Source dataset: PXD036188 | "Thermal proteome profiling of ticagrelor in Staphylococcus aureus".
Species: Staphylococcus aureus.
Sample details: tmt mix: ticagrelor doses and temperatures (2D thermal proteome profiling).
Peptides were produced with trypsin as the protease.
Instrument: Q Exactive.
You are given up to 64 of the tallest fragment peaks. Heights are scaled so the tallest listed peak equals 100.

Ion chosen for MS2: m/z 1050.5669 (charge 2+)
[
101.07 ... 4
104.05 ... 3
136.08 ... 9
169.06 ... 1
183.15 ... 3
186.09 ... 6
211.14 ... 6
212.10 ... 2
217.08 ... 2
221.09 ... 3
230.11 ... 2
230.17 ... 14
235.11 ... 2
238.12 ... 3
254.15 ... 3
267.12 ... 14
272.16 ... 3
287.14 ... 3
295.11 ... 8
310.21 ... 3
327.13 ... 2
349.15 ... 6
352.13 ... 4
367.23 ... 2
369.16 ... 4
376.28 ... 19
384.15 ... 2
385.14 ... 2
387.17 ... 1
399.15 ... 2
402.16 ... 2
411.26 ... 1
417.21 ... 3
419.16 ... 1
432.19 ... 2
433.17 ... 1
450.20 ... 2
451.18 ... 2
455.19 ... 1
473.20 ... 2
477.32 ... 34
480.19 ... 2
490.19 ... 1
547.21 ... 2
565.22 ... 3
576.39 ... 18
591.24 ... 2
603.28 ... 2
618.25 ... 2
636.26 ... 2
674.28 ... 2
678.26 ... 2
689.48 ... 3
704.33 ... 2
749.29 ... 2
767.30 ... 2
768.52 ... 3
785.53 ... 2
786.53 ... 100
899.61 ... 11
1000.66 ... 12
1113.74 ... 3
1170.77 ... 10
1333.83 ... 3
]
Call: MYGQTDAYGLTIPLVTK(+229.16) (confident)
Mods: a TMT 6/10/11-plex tag on K17 | Elemental formula: C93[13C]4H155N20[15N]O28S | Calculated mass: 2099.1176 Da | Error: +0.8 ppm | From protein: Tyrosine--tRNA ligase (tyrS, Q99TD5) | Taxon: Staphylococcus aureus | Neutral mass: 2099.119 Da
Peak assignments: Imm-Q at 101.07, Imm-M at 104.05, Imm-Y at 136.08, int. IP-CO at 183.15, int. GQ at 186.09, int. IP at 211.14, int. QT-H2O at 212.10, int. TD at 217.08, int. YG at 221.09, int. QT at 230.11, whole tag at 230.17, int. AY at 235.11, int. GLT-H2O at 254.15, a2 at 267.12, int. GLT at 272.16, int. GQT at 287.14, b2 at 295.11, int. PLV at 310.21, int. YGQ at 349.15, b3 at 352.13, y1 at 376.28, int. GQTD at 402.16, int. PLVT at 411.26, int. YGQT at 450.20, int. TDAY at 451.18, y2 at 477.32, b4 at 480.19, y3 at 576.39, b6-H2O at 678.26, y4 at 689.48, b7-H2O at 749.29, b7 at 767.30, y5-H2O at 768.52, y5 at 786.53, y6 at 899.61, y7 at 1000.66, y8 at 1113.74, y9 at 1170.77, y10 at 1333.83